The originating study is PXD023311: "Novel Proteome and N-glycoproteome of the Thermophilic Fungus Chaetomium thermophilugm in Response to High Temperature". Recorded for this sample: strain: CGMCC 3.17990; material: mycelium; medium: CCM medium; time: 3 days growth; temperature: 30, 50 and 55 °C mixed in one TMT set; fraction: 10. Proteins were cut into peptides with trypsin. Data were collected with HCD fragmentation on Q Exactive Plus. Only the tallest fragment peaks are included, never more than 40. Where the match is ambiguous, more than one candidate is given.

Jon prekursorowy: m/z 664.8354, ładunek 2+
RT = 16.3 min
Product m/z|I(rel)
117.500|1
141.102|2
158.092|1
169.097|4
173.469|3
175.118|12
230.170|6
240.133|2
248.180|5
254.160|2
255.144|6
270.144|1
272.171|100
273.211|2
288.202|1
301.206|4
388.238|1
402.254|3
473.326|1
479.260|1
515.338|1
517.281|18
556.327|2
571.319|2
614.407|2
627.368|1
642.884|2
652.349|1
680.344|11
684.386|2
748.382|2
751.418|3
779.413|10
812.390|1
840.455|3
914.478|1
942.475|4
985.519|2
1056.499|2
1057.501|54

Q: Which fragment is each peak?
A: y1-NH3 158.092 | y1 175.118 | whole tag 230.170 | y2-H2O 254.160 | y2-NH3 255.144 | y2 272.171 | a1 273.211 | b1 301.206 | b2 402.254 | b3 517.281 | a4 652.349 | b4 680.344 | a5 751.418 | b5 779.413 | y6 812.390 | a6 914.478 | b6 942.475 | b7 1057.501

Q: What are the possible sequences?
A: [TMT6plex]-ATDYVYDPR
Posterior probability: 99%

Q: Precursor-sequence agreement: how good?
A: Since the calculated m/z is 664.8378, the error works out to -3.7 ppm.

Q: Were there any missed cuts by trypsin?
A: It has none.